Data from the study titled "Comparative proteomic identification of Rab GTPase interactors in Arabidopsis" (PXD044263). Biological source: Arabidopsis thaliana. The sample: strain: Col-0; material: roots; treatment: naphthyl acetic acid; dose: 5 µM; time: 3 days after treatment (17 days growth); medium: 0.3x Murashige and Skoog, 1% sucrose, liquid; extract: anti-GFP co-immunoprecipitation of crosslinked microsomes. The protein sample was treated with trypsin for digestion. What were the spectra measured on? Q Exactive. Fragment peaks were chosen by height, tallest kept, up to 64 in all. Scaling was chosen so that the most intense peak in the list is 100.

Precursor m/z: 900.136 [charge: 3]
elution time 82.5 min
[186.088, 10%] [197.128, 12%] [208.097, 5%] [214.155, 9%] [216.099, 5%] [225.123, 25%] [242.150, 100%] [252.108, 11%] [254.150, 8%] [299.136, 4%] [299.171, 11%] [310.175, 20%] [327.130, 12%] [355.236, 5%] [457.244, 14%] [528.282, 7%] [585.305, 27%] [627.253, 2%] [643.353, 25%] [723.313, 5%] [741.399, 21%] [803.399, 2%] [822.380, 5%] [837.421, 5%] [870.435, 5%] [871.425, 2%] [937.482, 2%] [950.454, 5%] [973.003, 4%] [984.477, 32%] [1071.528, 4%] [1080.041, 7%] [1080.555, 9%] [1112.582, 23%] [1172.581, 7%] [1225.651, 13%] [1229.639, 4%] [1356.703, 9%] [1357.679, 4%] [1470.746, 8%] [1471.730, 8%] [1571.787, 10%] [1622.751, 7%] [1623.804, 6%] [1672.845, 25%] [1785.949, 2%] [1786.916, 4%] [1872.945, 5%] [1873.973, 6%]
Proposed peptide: IQLGQGSAASITTNMLKNEGVGAFYK
ID confidence: near certain, 99%
Chemical formula: C118H192N32O38S; Calculated monoisotopic mass: 2697.3796 Da; Explained intensity: 72%; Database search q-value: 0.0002; Stretches of unproven order: I1-Q2, G4-Q5, G6-A9, G20-V21, Y25-K26
Marked peaks:
* 186.088 = int(GQ)
* 214.155 = a2
* 216.099 = int(TN)
* 225.123 = b2-NH3
* 242.150 = b2
* 299.171 = int(QLG)
* 310.175 = y2
* 355.236 = b3
* 457.244 = y3
* 528.282 = y4
* 585.305 = y5
* 741.399 = y7
* 870.435 = y8
* 984.477 = y9
* 1071.528 = y21-NH3++
* 1080.041 = y21++
* 1112.582 = y10
* 1172.581 = y23++
* 1225.651 = y11
* 1356.703 = y12
* 1470.746 = y13
* 1571.787 = y14
* 1672.845 = y15
* 1785.949 = y16
* 1872.945 = y17